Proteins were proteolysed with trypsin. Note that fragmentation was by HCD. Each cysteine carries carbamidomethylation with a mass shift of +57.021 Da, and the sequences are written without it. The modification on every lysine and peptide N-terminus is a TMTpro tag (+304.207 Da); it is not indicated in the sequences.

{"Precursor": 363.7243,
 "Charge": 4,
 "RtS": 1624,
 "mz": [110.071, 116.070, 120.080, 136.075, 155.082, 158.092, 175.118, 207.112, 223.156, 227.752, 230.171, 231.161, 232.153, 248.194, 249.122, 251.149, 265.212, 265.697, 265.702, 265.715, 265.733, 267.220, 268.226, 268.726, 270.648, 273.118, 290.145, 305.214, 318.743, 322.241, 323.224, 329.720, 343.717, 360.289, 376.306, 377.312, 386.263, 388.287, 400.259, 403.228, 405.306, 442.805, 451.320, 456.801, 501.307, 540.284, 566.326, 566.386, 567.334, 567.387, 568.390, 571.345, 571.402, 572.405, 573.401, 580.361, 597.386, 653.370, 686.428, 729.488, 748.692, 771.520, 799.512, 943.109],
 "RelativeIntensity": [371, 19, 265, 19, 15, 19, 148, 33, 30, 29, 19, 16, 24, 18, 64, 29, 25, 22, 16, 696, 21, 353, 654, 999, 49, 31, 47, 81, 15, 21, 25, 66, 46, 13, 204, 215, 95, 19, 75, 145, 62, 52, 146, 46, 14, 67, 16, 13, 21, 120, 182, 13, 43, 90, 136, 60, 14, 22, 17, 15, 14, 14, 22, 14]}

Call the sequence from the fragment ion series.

The neutral mass of the precursor (m/z 363.7243, 4+) is 1450.868 Da.

y-ion ladder, read starting at the C-terminus, from H2O plus a proton (19.018):
y1 175.118: +156.100 = R
y2 290.145: +115.027 = D
y3 403.228: +113.083 = L/I
y4 540.284: +137.056 = H
y5 653.370: +113.086 = L/I
Last y ion to MH+: 798.51 = unidentified residues

The b series goes from the N-terminus, and its starting value is a proton (1.007):
b(n) 686.428: +685.421 = unidentified residues
b(n) 799.512: +113.084 = L/I

These singly charged ions give only part of the sequence: <685.421>LLHLDR. Each L may be isoleucine.

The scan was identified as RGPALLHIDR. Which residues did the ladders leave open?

- [TMTpro]-RGPA: calculated 685.420, observed 685.421
Total: 1450.869 Da calculated, 1450.868 Da from the precursor.

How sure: 99%
Identified fragments: 110.071 imm H, 158.092 y_1-NH3, 175.118 y_1, 231.161 b_1^2, 270.648 y_4^2, 273.118 y_2-NH3, 290.145 y_2, 305.214 intact tag, 343.717 b_4^2, 400.259 b_5^2, 403.228 y_3, 456.801 b_6^2, 501.307 b_2-NH3, 540.284 y_4, 597.386 b_3-H2O, 653.370 y_5, 686.428 b_4, 771.520 a_5, 799.512 b_5